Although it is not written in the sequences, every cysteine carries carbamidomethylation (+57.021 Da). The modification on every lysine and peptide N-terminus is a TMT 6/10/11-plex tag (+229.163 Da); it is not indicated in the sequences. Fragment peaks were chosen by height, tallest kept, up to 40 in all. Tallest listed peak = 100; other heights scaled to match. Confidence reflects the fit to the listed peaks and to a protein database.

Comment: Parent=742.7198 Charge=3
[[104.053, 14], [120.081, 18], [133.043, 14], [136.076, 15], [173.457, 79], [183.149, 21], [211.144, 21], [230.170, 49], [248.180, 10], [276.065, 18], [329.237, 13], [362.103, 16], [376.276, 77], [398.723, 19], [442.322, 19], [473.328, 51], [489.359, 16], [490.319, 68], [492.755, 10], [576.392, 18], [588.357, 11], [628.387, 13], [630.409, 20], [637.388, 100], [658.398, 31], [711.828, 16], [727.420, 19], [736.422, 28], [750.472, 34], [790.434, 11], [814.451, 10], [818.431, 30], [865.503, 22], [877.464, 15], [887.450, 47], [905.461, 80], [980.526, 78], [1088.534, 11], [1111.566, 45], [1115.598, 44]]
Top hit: VLSECSPLMN(+0.98)DIFNK
Est. probability: 0.99
Calculated mass: 2225.1478 Da
Mass error: -4.6 ppm
Backbone bonds with an ion: 12 of 14
Protein match: Coatomer subunit beta (COPB1, P53618)
Location: 619-633
Neutral mass: 2225.138 Da
Order taken from the database: S3-E4, P7-L8
Fragment annotation: immonium M at 104.05 | immonium F at 120.08 | immonium C(cam) at 133.04 | internal PL-CO at 183.15 | internal PL at 211.14 | intact tag at 230.17 | b1 at 329.24 | internal MN(+0.98)D at 362.10 | y1 at 376.28 | b2 at 442.32 | y2 at 490.32 | y3 at 637.39 | b4 at 658.40 | y4 at 750.47 | a5 at 790.43 | b5 at 818.43 | y5 at 865.50 | a6 at 877.46 | b6-H2O at 887.45 | b6 at 905.46 | y6 at 980.53 | y7 at 1111.57 | b8 at 1115.60

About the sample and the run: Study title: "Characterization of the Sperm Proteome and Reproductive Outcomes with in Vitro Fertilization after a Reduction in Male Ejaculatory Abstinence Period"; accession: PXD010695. organism=Homo sapiens. The sample: material: sperm from semen; clinical group: normal. The digesting enzyme was trypsin. The mass spectrometer used was Orbitrap Fusion, with HCD as the fragmentation method.